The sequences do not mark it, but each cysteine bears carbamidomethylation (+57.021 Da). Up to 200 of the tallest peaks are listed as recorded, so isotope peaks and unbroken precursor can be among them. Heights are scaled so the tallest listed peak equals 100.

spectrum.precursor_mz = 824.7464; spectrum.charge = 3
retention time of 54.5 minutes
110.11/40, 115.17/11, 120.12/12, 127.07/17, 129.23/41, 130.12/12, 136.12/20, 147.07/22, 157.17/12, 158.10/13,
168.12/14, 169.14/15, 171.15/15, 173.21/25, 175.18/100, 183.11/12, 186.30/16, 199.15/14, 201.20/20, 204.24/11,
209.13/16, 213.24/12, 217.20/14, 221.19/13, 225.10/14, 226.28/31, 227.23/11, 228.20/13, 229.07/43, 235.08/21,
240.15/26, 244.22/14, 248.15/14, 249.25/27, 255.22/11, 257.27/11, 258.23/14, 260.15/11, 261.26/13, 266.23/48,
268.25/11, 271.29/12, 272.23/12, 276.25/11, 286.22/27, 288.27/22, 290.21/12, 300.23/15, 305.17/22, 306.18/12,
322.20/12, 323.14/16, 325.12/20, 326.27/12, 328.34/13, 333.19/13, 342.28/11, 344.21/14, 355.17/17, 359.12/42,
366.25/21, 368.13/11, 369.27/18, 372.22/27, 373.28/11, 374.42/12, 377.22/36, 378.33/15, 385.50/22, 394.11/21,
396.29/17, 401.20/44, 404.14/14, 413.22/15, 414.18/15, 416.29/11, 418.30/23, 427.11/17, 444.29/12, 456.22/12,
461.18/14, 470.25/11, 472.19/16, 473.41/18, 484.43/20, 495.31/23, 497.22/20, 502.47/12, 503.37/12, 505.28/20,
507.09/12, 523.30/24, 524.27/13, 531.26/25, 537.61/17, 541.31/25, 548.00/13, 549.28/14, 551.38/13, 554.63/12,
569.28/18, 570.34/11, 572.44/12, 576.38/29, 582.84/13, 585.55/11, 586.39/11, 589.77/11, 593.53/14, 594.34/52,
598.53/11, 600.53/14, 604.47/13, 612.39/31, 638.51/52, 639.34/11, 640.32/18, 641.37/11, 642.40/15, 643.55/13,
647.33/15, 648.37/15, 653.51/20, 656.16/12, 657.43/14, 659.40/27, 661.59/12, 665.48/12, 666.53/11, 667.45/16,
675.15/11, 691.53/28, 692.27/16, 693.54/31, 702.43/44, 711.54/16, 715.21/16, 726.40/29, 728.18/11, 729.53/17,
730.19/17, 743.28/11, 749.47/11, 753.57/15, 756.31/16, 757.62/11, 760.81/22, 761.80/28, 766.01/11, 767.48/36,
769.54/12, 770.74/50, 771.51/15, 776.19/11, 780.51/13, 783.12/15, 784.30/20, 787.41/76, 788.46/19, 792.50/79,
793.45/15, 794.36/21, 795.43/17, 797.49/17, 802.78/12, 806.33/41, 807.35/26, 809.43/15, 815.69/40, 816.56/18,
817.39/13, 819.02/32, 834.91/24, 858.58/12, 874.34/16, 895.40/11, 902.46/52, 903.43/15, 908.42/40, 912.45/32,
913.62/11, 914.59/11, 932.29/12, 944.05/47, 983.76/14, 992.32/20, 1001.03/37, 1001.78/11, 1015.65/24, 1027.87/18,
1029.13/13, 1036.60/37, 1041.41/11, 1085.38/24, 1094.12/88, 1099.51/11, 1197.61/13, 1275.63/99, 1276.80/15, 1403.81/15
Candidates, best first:
* GDIDANAFQHKPYLDQQLKDR | low, 50%
* GDIDANAFQHKPYLDQQIKDR | low, 50%
Neutral mass: 2471.217 Da
Assignments for the first candidate: immonium H = 110.11 | immonium F = 120.12 | immonium Y = 136.12 | y1-17 = 158.10 | y1 = 175.18 | y4^2 = 266.23 | b3 = 286.22 | y2 = 290.21 | b4 = 401.20 | y3 = 418.30 | b5 = 472.19 | y4 = 531.26 | y10^2 = 638.51 | y5 = 659.40 | y11^2 = 702.43 | b13^2 = 729.53 | y19^3 = 767.48 | y12^2 = 770.74 | y6 = 787.41 | y6 iso1 = 788.46 | precursor-18^3 = 819.02 | y7 = 902.46 | y7 iso1 = 903.43 | y14^2 = 908.42 | y15^2 = 944.05 | y16^2 = 1001.03 | y17^2 = 1036.60 | y18^2 = 1094.12 | b11 = 1197.61 | y10 = 1275.63 | y10 iso1 = 1276.80 | y11 = 1403.81

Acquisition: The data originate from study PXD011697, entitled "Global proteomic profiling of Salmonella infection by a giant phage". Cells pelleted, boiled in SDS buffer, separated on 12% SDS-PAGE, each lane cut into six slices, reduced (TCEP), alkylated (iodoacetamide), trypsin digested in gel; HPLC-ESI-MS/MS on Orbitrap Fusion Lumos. Digestion of the proteins employed trypsin. What were the spectra measured on? Orbitrap Fusion Lumos. Fragment masses are of low resolution, good to about 0.5 m/z.